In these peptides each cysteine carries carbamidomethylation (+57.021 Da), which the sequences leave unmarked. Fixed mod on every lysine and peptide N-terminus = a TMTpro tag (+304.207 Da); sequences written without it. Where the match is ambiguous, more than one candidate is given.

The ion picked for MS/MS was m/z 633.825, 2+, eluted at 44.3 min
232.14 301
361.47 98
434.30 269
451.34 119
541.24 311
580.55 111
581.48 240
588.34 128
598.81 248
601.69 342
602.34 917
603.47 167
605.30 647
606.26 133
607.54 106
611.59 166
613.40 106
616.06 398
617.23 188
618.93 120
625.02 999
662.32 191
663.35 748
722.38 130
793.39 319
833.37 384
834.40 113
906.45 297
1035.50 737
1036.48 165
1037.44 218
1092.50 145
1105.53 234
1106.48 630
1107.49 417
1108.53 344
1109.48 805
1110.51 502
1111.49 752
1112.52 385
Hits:
1) ECQALEGR | near certain
Theoretical neutral mass: 1265.6359 Da; Explained intensity: 28%; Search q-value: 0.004; Protein: NF-kappa-B essential modulator (IKBKG, Q9Y6K9); Residues: 166-173; Organism: Homo sapiens; Neutral mass: 1265.635 Da
Ions assigned:
232.14 y2
833.37 y7
434.30 b1
722.38 b3
793.39 b4
906.45 b5
1035.50 b6
1092.50 b7
625.02 prec-H2O²⁺
834.40 y7+i
1036.48 b6+i

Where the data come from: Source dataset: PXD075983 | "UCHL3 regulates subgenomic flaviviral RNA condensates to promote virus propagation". Species: Homo sapiens. Conditions of this sample: strain: HEK293; material: streptavidin pulldown of cell lysate; extract: biotinylated proteins (BASU proximity labelling, streptavidin enrichment); mixed conditions: ZIKV sfRNA-BoxB or control RNA motif, Zika virus or mock infection. Peptides were produced with trypsin as the protease. Acquired on Q Exactive HF with CID. Fragment m/z values are accurate only to about 0.5.